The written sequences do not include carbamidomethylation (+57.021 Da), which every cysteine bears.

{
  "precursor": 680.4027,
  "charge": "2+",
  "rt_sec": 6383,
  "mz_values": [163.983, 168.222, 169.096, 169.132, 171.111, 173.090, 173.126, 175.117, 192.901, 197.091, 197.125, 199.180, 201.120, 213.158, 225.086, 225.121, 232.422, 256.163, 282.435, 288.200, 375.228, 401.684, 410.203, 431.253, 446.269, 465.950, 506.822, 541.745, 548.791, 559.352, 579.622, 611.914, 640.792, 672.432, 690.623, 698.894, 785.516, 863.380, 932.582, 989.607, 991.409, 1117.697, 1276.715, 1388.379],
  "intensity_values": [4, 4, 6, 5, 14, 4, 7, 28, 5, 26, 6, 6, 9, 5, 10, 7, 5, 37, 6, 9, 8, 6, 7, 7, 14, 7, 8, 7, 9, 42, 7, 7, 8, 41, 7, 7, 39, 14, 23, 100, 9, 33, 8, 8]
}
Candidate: [+42.0106]-AEKGFLLLASLR (firm)
Elemental formula: C63H106N16O17 | Monoisotopic mass: 1358.7922 Da | Error: -1.0 ppm | Backbone bonds with an ion: 10 of 11 | Observed mass: 1358.791 Da | Order not fixed by the main ion series: A1-E2
Assignments: 989.607 is y_9, 559.352 is y_5, 672.432 is y_6, 785.516 is y_7, 1117.697 is y_10, 175.117 is y_1, 932.582 is y_8, 446.269 is y_4, 225.086 is b_2-H2O, 201.120 is int SL, 288.200 is y_2, 375.228 is y_3, 173.126 is int SL-CO, 410.203 is b_4-H2O

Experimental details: Taxon: Homo sapiens. The sample: material: monocyte culture supernatant (secretome); method: SDS-PAGE in-gel digest, nanoLC-MS/MS Q Exactive HCD, label-free. Proteins were subjected to digestion with trypsin. The experiment used HCD for fragmentation.